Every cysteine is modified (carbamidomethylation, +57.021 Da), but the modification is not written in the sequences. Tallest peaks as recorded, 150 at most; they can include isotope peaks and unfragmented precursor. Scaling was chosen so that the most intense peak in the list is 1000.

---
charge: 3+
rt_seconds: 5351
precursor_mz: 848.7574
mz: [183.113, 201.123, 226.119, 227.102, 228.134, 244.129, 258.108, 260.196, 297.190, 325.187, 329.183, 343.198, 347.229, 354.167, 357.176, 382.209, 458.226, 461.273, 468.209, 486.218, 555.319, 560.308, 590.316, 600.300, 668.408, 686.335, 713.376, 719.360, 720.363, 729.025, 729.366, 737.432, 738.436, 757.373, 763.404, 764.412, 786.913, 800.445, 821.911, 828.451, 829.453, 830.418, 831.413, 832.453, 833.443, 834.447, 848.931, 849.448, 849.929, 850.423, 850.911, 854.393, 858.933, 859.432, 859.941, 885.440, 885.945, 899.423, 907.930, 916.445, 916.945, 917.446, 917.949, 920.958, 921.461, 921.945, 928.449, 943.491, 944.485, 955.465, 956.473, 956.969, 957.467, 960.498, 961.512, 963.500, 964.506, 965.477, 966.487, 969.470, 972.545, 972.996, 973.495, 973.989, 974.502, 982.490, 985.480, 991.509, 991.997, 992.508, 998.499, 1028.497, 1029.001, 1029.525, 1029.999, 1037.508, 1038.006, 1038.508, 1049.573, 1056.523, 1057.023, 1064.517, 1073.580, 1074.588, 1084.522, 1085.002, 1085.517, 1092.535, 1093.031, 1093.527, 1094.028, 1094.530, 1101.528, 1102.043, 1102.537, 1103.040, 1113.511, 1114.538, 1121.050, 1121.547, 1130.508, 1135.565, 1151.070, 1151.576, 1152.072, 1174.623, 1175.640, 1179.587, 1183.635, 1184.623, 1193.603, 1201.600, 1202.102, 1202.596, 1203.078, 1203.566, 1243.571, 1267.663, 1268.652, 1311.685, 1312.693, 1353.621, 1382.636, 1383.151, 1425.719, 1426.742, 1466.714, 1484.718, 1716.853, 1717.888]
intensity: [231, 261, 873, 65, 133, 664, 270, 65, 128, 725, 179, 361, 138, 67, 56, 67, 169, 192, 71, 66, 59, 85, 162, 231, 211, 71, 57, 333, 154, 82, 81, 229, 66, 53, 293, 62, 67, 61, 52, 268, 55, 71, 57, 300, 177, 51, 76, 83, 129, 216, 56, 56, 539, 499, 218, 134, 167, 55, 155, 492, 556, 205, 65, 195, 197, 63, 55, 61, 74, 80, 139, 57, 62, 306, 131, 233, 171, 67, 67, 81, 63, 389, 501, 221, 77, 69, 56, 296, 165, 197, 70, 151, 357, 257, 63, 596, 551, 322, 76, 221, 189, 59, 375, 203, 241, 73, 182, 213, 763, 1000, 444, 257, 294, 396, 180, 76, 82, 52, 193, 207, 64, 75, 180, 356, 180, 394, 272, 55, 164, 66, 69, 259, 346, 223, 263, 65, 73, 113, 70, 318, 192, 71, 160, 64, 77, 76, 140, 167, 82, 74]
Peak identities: y2 = 260.20, y3 = 347.23, y4 = 461.27, y5 = 590.32, y6 = 719.36, y7 = 832.45, y8 = 960.50, y9 = 1073.58, y10 = 1174.62, y11 = 1311.69, y12 = 1425.72, y13²⁺ = 786.91, y14²⁺ = 830.42, y15 = 1716.85, y15²⁺ = 858.93, y16²⁺ = 916.45, y17²⁺ = 973.00, y18²⁺ = 1037.51, y19²⁺ = 1101.53, y20²⁺ = 1151.07, y21²⁺ = 1201.60, b2 = 244.13, b3 = 343.20, b5 = 600.30, b6 = 713.38, b8 = 885.44, y8-NH3 = 943.49, y14-NH3²⁺ = 821.91, y15-NH3²⁺ = 850.42, y16-NH3²⁺ = 907.93, y18-H2O²⁺ = 1028.50, y18-NH3²⁺ = 1029.00, y19-H2O²⁺ = 1092.54, y19-NH3²⁺ = 1093.03, b2-H2O = 226.12, b3-H2O = 325.19, b12-NH3 = 1353.62, b17-NH3²⁺ = 969.47, int TV-H2O = 183.11, int TV = 201.12, int VQ = 228.13, int QE = 258.11, int TVQ = 329.18, int VQE = 357.18, int TVQE = 458.23, int QELD = 486.22, y6 iso1 = 720.36, y15²⁺ iso1 = 859.43, y15²⁺ iso2 = 859.94, y16²⁺ iso1 = 916.95, y16²⁺ iso2 = 917.45, y16²⁺ iso3 = 917.95, y17²⁺ iso1 = 973.50, y17²⁺ iso2 = 973.99, y18²⁺ iso1 = 1038.01, y18²⁺ iso2 = 1038.51, y9 iso1 = 1074.59, y19-NH3²⁺ iso1 = 1093.53, y19-NH3²⁺ iso2 = 1094.03, y19-NH3²⁺ iso3 = 1094.53, y20²⁺ iso1 = 1151.58, y20²⁺ iso2 = 1152.07, y21²⁺ iso1 = 1202.10, y21²⁺ iso2 = 1202.60, y11 iso1 = 1312.69
Match: [Carbamyl]-VTVQELDGSFNHTLQIEENSLK, 99%
Mods: carbamylation on the N-terminus; Theoretical neutral mass: 2543.2504 Da; Mass error: +0.0 ppm; Explained intensity: 65%; Bond coverage: 20 of 21; From protein: Transcription initiation factor TFIID subunit 2 (TAF2, Q6P1X5); Residues: 566-587; Precursor neutral mass: 2543.250 Da

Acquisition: Source organism: Homo sapiens. Experimental condition: strain: U2OS; treatment: hydroxyurea; time: 2 h; extract: His10-SUMO-2 conjugate purification (denaturing). Digestion protease: trypsin. Fragmentation: HCD.